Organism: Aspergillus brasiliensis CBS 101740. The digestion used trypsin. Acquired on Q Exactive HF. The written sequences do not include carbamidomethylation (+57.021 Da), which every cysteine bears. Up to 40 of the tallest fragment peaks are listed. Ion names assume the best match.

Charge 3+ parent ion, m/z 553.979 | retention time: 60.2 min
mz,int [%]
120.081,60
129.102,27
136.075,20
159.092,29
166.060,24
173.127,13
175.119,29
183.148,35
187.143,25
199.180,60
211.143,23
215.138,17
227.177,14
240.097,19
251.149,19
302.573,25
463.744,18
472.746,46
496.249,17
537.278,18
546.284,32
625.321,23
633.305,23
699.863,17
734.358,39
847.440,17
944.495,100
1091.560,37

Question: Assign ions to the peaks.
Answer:
mz,ion
175.119,y1 +R
496.249,y4 +SYA
633.305,y5 +H
734.358,y6 +T
847.440,y7 +L
944.495,y8 +P
472.746,y8^2+
1091.560,y9 +F
546.284,y9^2+
227.177,b2 +LL
463.744,y8-H2O^2+
537.278,y9-H2O^2+
199.180,a2
183.148,internal-PL-CO
187.143,internal-TL-CO
211.143,internal-PL
215.138,internal-TL
120.081,immonium F
136.075,immonium Y

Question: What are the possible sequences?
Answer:
1. LLQTLFPLTHSYAR, probability 99%

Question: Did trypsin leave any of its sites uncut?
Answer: None were missed.

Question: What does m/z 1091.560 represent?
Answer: m/z: 1091.560 | Ion: y9 | Description: the last 9 residues (FPLTHSYAR), charge 1+